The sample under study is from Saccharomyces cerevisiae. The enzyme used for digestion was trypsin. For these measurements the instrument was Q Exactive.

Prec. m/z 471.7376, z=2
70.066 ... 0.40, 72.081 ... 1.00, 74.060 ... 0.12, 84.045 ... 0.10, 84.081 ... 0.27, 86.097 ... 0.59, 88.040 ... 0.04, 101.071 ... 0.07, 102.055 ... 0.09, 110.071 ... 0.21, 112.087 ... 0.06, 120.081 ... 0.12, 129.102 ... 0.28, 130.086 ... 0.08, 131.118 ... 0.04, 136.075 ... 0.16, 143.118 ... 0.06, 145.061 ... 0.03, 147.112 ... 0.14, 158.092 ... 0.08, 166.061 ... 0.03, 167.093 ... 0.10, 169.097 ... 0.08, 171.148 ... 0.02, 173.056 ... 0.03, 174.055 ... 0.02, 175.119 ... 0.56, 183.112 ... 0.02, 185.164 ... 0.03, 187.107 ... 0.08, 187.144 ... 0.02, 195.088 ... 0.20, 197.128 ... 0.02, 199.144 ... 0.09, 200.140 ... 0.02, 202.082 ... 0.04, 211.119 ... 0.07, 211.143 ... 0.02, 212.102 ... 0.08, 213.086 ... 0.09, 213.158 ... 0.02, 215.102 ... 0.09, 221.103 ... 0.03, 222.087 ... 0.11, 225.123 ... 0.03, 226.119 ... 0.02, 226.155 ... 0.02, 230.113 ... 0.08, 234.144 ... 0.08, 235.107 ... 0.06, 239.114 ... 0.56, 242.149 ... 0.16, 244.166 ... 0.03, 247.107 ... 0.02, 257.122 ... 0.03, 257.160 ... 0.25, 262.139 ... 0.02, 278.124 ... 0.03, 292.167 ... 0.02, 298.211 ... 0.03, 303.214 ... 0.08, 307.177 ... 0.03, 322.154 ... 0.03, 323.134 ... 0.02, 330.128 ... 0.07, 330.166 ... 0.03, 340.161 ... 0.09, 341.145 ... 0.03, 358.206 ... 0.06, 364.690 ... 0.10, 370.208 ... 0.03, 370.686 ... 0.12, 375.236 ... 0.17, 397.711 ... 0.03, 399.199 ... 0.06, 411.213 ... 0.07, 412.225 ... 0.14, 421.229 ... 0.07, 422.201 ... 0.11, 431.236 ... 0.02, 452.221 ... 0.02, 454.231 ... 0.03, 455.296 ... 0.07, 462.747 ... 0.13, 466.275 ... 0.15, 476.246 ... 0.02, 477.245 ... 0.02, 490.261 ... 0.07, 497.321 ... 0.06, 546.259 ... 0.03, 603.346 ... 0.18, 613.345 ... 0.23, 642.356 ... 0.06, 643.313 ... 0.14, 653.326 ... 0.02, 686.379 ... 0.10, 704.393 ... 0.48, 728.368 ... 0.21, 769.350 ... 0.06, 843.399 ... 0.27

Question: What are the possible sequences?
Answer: VDDFYKR
Estimated probability: 0.99

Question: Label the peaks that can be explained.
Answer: y1 = 175.119; y2 = 303.214; y3 = 466.275; y4 = 613.345; y4^2 = 307.177; y5 = 728.368; y5^2 = 364.690; y6 = 843.399; y6^2 = 422.201; b2 = 215.102; b3 = 330.128; y1-NH3 = 158.092; a2 = 187.107; V immonium = 72.081; K-NH3 immonium = 84.081; D immonium = 88.040; R-NH3 immonium = 112.087; F immonium = 120.081; Y immonium = 136.075
Likely co-fragmented peptide: THTIDLSR (2+, m/z 471.75): b2 = 239.114; b3 = 340.161; y3 = 375.236; y4 = 490.261; y5 = 603.346; y6 = 704.393